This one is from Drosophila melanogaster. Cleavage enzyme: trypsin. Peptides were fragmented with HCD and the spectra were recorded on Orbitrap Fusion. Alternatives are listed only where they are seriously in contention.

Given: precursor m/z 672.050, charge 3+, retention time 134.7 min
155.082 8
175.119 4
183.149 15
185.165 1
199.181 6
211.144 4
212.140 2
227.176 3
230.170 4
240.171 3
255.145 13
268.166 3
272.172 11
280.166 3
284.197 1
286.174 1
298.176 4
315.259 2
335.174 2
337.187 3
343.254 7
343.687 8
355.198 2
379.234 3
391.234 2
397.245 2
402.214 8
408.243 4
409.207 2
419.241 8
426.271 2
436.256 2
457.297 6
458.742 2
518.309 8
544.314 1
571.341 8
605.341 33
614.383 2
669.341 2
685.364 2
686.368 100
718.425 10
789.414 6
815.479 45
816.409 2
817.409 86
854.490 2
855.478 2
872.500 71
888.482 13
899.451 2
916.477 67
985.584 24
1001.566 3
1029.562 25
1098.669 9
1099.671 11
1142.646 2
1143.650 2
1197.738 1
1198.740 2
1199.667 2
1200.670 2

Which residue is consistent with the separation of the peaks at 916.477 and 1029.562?
The spacing comes out at 113.085. That corresponds to leucine or isoleucine (L/I), residue mass 113.084.

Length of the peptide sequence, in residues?
16 residues.

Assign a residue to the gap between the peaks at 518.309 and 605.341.
The separation is 87.032, consistent with serine (S) at residue mass 87.032.

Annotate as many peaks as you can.
y1 at 175.119, y2 at 272.172, y3 at 419.241, y4 at 518.309, y5 at 605.341, y6 at 718.425, y7 at 815.479, y7++ at 408.243, y8 at 872.500, y9 at 985.584, y10 at 1098.669, y11 at 1197.738, b1 at 343.254, b2 at 457.297, b3 at 571.341, b4 at 686.368, b5 at 817.409, b6 at 916.477, b7 at 1029.562, b8 at 1142.646, b9 at 1199.667, y2-NH3 at 255.145, y3-NH3 at 402.214, y8-H2O at 854.490, y8-NH3 at 855.478, b4-NH3 at 669.341, b6-NH3 at 899.451, a1 at 315.259, a5 at 789.414, a6 at 888.482, a7 at 1001.566, GP internal at 155.082, PI-CO internal at 183.149, LI-CO internal at 199.181, PI internal at 211.144, LI internal at 227.176, IGP internal at 268.166, PIS-H2O internal at 280.166, LIG internal at 284.197, PIS internal at 298.176, GPIS internal at 355.198, PISV internal at 397.245, PISVF internal at 544.314, tag ion at 230.170, y10 13C at 1099.671, b8 13C at 1143.650, y11 13C at 1198.740, b9 13C at 1200.670

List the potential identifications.
[TMT6plex]-LNNDMVLIGPISVFPR [secure, 99%]

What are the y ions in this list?
y1, y2, y3, y4, y5, y6, y7, y8, y9, y10 and y11.

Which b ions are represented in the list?
b1, b2, b3, b4, b5, b6, b7, b8 and b9.

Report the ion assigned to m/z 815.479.
m/z 815.479 is y7: the last 7 residues (PISVFPR), charge 1+.

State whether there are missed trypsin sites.
No.